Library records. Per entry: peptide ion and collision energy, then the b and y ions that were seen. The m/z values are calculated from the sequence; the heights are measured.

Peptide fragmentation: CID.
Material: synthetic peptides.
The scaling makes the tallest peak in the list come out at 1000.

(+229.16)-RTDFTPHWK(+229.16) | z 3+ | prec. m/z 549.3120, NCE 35
1. 542.790 1000 = b7++
2. 562.355 578 = y2
3. 376.276 451 = y1
4. 301.677 428 = b3++
5. 398.737 341 = y4++
6. 602.346 306 = b3
7. 522.795 173 = y6++
8. 635.830 162 = b8++
9. 699.414 145 = y3
10. 425.735 127 = b5++
11. 796.467 127 = y4
12. 350.211 121 = y3++
13. 850.462 104 = b5
14. 474.261 92 = b6++
15. 375.211 75 = b4++
16. 487.319 75 = b2
17. 1044.583 75 = y6
18. 386.271 69 = b1
19. 630.832 46 = y8++
20. 449.261 40 = y5++
21. 749.414 40 = b4
22. 580.309 23 = y7++
23. 188.642 17 = y1++
24. 244.163 17 = b2++
25. 1084.574 17 = b7
26. 897.514 12 = y5
27. 947.515 12 = b6
28. 281.681 6 = y2++

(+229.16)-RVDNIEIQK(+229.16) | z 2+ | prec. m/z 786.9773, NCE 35
1. 600.367 1000 = b3
2. 973.588 990 = y6
3. 956.536 460 = b6
4. 617.418 350 = y3
5. 376.276 240 = y1
6. 1197.679 190 = b8
7. 504.334 170 = y2
8. 1187.683 140 = y8
9. 746.461 120 = y4
10. 1069.620 110 = b7
11. 599.343 90 = b8++
12. 859.545 80 = y5
13. 1088.615 80 = y7
14. 386.271 70 = b1
15. 714.410 70 = b4
16. 487.298 40 = y6++
17. 827.494 40 = b5
18. 485.340 30 = b2
19. 478.772 20 = b6++
20. 535.314 20 = b7++

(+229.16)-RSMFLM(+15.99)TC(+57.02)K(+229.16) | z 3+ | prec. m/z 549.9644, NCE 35
1. 637.354 1000 = y3
2. 506.270 750 = b6++
3. 522.775 750 = y6++
4. 536.306 750 = y2
5. 376.276 500 = y1
6. 432.752 500 = b5++

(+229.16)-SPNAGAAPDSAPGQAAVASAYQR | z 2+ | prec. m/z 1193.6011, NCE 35
1. 1376.692 1000 = y14
2. 1010.510 740 = b9
3. 1588.771 710 = y16
4. 1218.623 580 = y12
5. 798.431 450 = b7
6. 727.394 310 = b6
7. 1168.580 260 = b11
8. 1659.808 210 = y17
9. 1035.504 200 = y22++
10. 656.357 140 = b5
11. 695.347 120 = y6
12. 1787.867 110 = y19
13. 1289.660 100 = y13
14. 1691.855 100 = b17
15. 599.335 80 = b4
16. 624.310 80 = y5
17. 794.416 80 = y7
18. 865.453 80 = y8
19. 528.298 70 = b3
20. 936.490 70 = y9
21. 1097.542 70 = b10
22. 1450.712 60 = b14
23. 1592.787 60 = b16
24. 1121.570 50 = y11
25. 1491.719 50 = y15
26. 1762.892 50 = b18
27. 1730.846 40 = y18
28. 794.889 30 = y16++
29. 865.926 30 = y18++
30. 1064.548 30 = y10
31. 1521.750 30 = b15
32. 1858.904 30 = y20
33. 466.241 20 = y3
34. 537.278 20 = y4
35. 830.408 20 = y17++
36. 929.956 20 = y20++
37. 1322.654 20 = b13
38. 1849.924 20 = b19
39. 1920.961 20 = b20
40. 894.437 10 = y19++
41. 895.484 10 = b8
42. 986.977 10 = y21++

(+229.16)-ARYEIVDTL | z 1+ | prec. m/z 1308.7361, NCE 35
1. 1076.594 1000 = b7
2. 749.414 50 = b4
3. 961.567 40 = b6
4. 1177.641 30 = b8
5. 862.498 20 = b5
6. 457.308 10 = b2

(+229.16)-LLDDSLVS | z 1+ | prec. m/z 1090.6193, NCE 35
1. 985.577 1000 = b7
2. 886.508 600 = b6
3. 686.392 450 = b4
4. 571.365 210 = b3
5. 773.424 200 = b5
6. 456.338 50 = b2
7. 343.254 30 = b1

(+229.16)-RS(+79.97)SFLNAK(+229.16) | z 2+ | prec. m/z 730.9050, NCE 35
1. 674.440 1000 = y4
2. 908.540 520 = y6
3. 447.313 440 = y2
4. 376.276 330 = y1
5. 561.356 280 = y3
6. 386.271 260 = b1
7. 821.508 230 = y5
8. 543.271 190 = b7++
9. 1075.539 170 = y7
10. 1085.534 170 = b7
11. 1014.497 160 = b6
12. 900.454 140 = b5
13. 787.370 80 = b4
14. 454.774 20 = y6++
15. 507.752 20 = b6++
16. 640.302 20 = b3
17. 411.258 10 = y5++
18. 553.270 10 = b2

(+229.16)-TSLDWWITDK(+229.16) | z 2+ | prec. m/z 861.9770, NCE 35
1. 646.361 1000 = b4
2. 376.276 660 = y1
3. 1077.593 650 = y6
4. 1347.678 290 = b9
5. 891.514 230 = y5
6. 1018.520 190 = b6
7. 705.434 180 = y4
8. 832.440 180 = b5
9. 592.350 140 = y3
10. 491.303 120 = y2
11. 1131.604 120 = b7
12. 1192.620 110 = y7
13. 418.250 90 = b2
14. 531.334 70 = b3
15. 653.356 50 = y8++
16. 1232.651 40 = b8
17. 331.218 30 = b1
18. 696.872 30 = y9++
19. 1392.736 30 = y9
20. 539.300 20 = y6++
21. 1305.704 20 = y8

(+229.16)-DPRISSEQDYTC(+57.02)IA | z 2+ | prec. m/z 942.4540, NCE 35
1. 1539.711 1000 = y13
2. 345.197 590 = b1
3. 897.930 290 = b13++
4. 841.388 250 = b12++
5. 629.317 150 = b9++
6. 1257.627 60 = b9
7. 770.359 50 = y13++
8. 1521.738 50 = b11
9. 711.435 40 = b4
10. 761.373 40 = b11++
11. 598.351 20 = b3
12. 627.281 20 = y5
13. 742.308 20 = y6
14. 798.467 20 = b5
15. 870.366 20 = y7
16. 885.499 20 = b6
17. 1014.542 20 = b7
18. 507.775 10 = b7++
19. 571.804 10 = b8++
20. 721.833 10 = y12++
21. 1142.600 10 = b8
22. 1173.473 10 = y10
23. 1420.691 10 = b10

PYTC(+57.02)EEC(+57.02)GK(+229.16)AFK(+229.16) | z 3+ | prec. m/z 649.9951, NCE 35
1. 844.431 1000 = y10++
2. 793.907 360 = y9++
3. 594.381 280 = y3
4. 677.802 280 = b9++
5. 713.892 280 = y8++
6. 504.834 240 = y5++
7. 584.849 240 = y6++
8. 523.344 200 = y2
9. 376.276 150 = y1
10. 925.963 140 = y11++
11. 476.323 100 = y4++
12. 786.855 70 = b11++
13. 261.123 60 = b2
14. 362.171 60 = b3
15. 780.287 60 = b6
16. 522.202 30 = b4
17. 262.176 20 = y2++
18. 940.318 20 = b7

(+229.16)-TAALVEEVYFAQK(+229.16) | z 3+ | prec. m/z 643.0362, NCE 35
1. 504.334 1000 = y2
2. 376.276 790 = y1
3. 575.371 719 = y3
4. 722.440 579 = y4
5. 1042.598 298 = b8
6. 885.503 246 = y5
7. 943.530 211 = b7
8. 443.255 193 = y5++
9. 685.445 158 = b5
10. 1205.661 123 = b9
11. 361.724 88 = y4++
12. 473.292 88 = b3
13. 557.311 70 = y7++
14. 586.376 70 = b4
15. 621.832 70 = y8++
16. 814.487 53 = b6
17. 492.789 35 = y6++
18. 252.671 18 = y2++